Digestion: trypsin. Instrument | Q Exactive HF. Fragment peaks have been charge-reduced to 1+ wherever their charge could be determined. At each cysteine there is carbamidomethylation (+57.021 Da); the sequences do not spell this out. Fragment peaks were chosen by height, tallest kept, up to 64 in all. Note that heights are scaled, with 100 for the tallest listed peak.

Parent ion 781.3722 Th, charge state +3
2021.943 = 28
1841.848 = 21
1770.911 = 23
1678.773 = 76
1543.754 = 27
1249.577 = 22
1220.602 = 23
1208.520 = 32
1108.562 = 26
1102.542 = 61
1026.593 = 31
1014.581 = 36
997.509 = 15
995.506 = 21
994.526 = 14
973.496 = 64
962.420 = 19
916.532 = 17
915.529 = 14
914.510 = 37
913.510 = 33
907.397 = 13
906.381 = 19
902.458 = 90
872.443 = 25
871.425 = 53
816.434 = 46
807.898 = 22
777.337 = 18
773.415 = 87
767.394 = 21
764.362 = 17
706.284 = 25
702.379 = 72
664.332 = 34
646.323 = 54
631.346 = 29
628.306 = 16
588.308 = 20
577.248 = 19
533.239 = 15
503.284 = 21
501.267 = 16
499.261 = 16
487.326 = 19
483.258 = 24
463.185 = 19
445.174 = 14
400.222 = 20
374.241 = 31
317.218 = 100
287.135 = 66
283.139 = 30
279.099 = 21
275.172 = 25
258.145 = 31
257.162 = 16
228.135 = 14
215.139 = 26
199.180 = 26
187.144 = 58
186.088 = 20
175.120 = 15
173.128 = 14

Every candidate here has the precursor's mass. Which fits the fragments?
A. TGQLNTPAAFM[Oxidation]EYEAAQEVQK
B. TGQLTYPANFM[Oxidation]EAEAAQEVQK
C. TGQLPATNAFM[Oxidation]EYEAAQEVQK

B
Per candidate, the matched b and y ions number 9 for A, 16 for B and 9 for C.

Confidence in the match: 0.99
Peak annotations:
902.458,y8
773.415,y7
1678.773,y15
702.379,y6
287.135,b3
973.496,y9
1102.542,y10
187.144,internal-LT-CO
646.323,b6-H2O
664.332,b6
258.145,y2-NH3
374.241,y3
283.139,internal-PAN
631.346,y5
215.139,internal-LT
706.284,internal-PANFM[Oxidation]E
275.172,y2
483.258,b5-H2O
1249.577,y11
503.284,y4
1841.848,y16
400.222,b4
186.088,internal-GQ
577.248,internal-PANFM[Oxidation]
257.162,y2-H2O
501.267,b5
228.135,internal-VQ